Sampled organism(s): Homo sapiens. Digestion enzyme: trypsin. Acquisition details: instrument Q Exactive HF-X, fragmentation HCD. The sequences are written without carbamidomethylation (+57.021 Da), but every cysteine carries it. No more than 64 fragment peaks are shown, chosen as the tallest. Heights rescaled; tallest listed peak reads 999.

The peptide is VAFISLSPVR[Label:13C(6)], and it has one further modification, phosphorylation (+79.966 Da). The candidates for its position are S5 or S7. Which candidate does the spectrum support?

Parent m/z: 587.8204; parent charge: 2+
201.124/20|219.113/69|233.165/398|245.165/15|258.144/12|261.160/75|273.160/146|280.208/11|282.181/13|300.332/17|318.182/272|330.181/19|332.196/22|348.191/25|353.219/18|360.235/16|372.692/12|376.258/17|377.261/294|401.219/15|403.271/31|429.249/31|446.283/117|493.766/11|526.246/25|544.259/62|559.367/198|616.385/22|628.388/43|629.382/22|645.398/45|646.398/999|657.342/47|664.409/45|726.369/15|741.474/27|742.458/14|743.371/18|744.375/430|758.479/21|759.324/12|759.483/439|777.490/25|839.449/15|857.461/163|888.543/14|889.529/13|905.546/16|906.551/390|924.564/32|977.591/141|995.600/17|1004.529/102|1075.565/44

S7 carries the modification: VAFISLS[Phospho]PVR[Label:13C(6)]. Take y4 at 544.259 and y5 at 657.342: this evidence fits S7 and not S5.

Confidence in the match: confident
Peak annotations: 280.208 (y2 +VR[Label:13C(6)]), 377.261 (y3 +P), 544.259 (y4 +S[Phospho]), 657.342 (y5 +L), 744.375 (y6 +S), 372.692 (y6(2+)), 857.461 (y7 +I), 1004.529 (y8 +F), 1075.565 (y9 +A), 318.182 (b3 +VAF), 360.235 (y3-NH3), 446.283 (y4-H3PO4), 526.246 (y4-H2O), 559.367 (y5-H3PO4), 646.398 (y6-H3PO4), 726.369 (y6-H2O), 759.483 (y7-H3PO4), 839.449 (y7-H2O), 906.551 (y8-H3PO4), 493.766 (y8-H2O(2+)), 977.591 (y9-H3PO4), 201.124 (internal-IS), 219.113 (internal-AF), 233.165 (internal-FI-CO), 261.160 (internal-FI), 330.181 (internal-FIS-H2O), 332.196 (internal-AFI), 348.191 (internal-FIS)